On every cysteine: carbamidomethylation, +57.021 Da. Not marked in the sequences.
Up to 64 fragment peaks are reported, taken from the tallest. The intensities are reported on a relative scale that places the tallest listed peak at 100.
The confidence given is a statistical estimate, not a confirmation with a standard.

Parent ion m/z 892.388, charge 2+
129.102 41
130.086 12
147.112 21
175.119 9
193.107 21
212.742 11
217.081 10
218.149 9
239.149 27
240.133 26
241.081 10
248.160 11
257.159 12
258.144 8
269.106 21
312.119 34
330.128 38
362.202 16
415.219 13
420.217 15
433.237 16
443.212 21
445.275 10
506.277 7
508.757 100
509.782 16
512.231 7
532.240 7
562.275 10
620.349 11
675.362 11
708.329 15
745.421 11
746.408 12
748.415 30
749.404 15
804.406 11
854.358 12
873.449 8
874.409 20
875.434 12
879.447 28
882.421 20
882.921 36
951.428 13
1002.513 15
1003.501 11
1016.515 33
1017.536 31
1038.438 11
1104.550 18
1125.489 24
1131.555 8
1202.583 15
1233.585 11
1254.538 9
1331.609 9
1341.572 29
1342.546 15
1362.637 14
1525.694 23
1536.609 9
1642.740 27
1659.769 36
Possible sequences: {"(ac)-ATDISESSGADCKGDTK": "99%"}
Modified residues: acetylation on the N-terminus
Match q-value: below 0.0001
Protein's organism: Mus musculus
Observed mass: 1782.761 Da
Peak assignments: {"y(1)-H2O": 129.102, "y(1)-NH3": 130.086, "y(1)": 147.112, "y(2)": 248.160, "b(3)-H2O": 312.119, "b(3)": 330.128, "a(4)": 415.219, "y(4)": 420.217, "b(4)": 443.212, "b(5)-H2O": 512.231, "y(6)": 708.329, "y(9)": 951.428, "y(10)": 1038.438, "y(11)": 1125.489, "y(12)": 1254.538, "y(13)": 1341.572, "b(15)": 1536.609}
Looks chimeric with: QKYEETQAELEASQK, charge 2, m/z 891.43; its peaks: b(2) 257.159, y(3) 362.202, y(4) 433.237, y(6) 675.362, y(7) 804.406, y(9) 1003.501, y(10) 1104.550, y(12) 1362.637, y(13) 1525.694

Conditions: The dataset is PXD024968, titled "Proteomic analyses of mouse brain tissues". Sample from Mus musculus. Proteins were subjected to digestion with trypsin. Which instrument and fragmentation? Q Exactive HF and HCD.